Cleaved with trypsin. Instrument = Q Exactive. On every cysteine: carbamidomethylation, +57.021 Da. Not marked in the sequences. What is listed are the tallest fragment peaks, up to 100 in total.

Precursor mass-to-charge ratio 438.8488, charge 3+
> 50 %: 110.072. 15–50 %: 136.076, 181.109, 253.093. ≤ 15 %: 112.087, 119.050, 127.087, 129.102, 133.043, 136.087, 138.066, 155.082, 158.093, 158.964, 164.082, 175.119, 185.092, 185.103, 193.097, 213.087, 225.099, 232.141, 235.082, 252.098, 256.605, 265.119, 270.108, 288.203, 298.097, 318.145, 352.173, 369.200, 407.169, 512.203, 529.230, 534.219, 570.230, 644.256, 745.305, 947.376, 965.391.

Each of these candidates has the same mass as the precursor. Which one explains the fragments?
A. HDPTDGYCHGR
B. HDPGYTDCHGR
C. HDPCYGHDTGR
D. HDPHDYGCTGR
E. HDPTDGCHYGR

Pick B, HDPGYTDCHGR. Tally of matched b and y ions: 8 for A, 12 for B, 4 for C, 4 for D and 4 for E.

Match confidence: 99%
Fragment annotation: 110.072 is imm H, 112.087 is imm R-NH3, 127.087 is internal-PG-CO, 133.043 is imm C(cam), 136.076 is imm Y, 155.082 is internal-PG, 158.093 is y1-NH3, 175.119 is y1, 185.092 is internal-DP-CO, 185.103 is y3²⁺, 213.087 is internal-DP, 225.099 is a2, 232.141 is y2, 235.082 is b2-H2O, 253.093 is b2, 256.605 is y4-NH3²⁺, 265.119 is y4²⁺, 270.108 is internal-DPG, 298.097 is internal-CH, 318.145 is internal-PGY, 352.173 is y3-NH3, 369.200 is y3, 407.169 is b4, 512.203 is y4-NH3, 529.230 is y4, 534.219 is internal-PGYTD, 570.230 is b5, 644.256 is y5, 745.305 is y6, 947.376 is y8-H2O, 965.391 is y8